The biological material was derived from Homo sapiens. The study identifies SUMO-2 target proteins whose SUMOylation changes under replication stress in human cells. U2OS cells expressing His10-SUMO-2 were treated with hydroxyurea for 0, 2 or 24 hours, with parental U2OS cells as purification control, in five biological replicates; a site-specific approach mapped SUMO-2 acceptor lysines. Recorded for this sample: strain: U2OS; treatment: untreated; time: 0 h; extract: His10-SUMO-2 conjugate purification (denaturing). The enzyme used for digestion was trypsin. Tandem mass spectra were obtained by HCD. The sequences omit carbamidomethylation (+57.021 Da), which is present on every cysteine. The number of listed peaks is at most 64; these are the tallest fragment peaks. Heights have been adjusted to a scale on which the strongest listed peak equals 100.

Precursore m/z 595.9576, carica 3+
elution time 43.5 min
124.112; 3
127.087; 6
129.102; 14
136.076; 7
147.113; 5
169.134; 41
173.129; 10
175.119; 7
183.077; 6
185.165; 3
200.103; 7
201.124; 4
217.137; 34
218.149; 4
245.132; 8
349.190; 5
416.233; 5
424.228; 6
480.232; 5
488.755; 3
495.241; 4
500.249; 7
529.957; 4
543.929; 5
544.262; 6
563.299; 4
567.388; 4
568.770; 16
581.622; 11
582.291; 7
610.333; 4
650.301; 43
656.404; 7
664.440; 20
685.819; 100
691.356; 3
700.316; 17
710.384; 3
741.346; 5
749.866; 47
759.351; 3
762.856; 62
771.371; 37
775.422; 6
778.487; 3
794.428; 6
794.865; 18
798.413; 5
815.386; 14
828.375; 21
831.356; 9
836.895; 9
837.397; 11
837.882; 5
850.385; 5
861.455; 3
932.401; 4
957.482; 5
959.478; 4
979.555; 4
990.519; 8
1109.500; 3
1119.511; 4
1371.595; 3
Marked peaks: 175.119: y(1) +R | 563.299: y(5) | 691.356: y(6) +Q | 424.228: y(7)^2 +R | 488.755: y(8)^2 +E | 568.770: y(9)^2 +C | 650.301: y(10)^2 +Y | 685.819: y(11)^2 +A | 749.866: y(12)^2 +K | 500.249: y(12)^3 | 815.386: y(13)^2 +M | 543.929: y(13)^3 | 416.233: b(3) +[Carbamyl]-LMK | 245.132: y(4)-17^2 | 959.478: y(8)-17 | 1119.511: y(9)-17 | 741.346: y(12)-17^2 | 129.102: a(1) | 173.129: internal-LS-28 | 201.124: internal-LS | 136.076: immonium Y | 544.262: y(13)^3+i
Matches:
1. [Carbamyl]-LMKAYCERQGLSMR (99%)
Modifications: carbamylation on the N-terminus
Neutral mass: 1784.851 Da